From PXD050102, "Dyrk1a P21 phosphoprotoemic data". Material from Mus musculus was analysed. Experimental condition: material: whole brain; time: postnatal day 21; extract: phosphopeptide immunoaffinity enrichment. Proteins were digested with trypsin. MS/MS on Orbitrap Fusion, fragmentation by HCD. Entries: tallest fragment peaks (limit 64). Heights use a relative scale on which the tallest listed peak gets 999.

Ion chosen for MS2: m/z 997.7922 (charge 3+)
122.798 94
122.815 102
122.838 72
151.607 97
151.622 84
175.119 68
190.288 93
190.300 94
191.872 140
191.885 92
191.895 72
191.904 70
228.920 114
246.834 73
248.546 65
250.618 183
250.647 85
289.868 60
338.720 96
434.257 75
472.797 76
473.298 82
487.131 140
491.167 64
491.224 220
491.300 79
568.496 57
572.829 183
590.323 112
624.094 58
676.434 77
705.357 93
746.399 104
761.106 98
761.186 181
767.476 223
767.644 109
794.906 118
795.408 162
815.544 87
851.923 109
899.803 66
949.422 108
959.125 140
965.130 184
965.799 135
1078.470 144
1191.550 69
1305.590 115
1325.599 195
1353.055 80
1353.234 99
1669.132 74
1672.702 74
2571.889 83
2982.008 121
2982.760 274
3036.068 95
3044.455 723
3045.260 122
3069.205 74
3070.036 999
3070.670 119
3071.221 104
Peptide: (tmtpro)-RQILEMS(ph)AEEDNLEEDDTAVSGR
P(correct): 90%
Share of listed intensity explained: 20%
Backbone bonds with an ion: 9 of 22
Protein: Protein bassoon (Bsn, O88737)
Protein positions: 859-881
Protein's organism: Mus musculus
Order not shown by the fragments: R1-L4, M6-D11, E15-D16, T18-G22
Matched peaks: 175.119: y1 | 590.323: y6 | 705.357: y7 | 949.422: y9 | 1078.470: y10 | 1191.550: y11 | 1305.590: y12 | 815.544: b4 | 472.797: b5^2 | 572.829: b7-H3PO4^2 | 794.906: b11-H3PO4^2 | 851.923: b12-H3PO4^2 | 965.130: prec-H3PO4^3 | 473.298: b5^2 isotope | 795.408: b11-H3PO4^2 isotope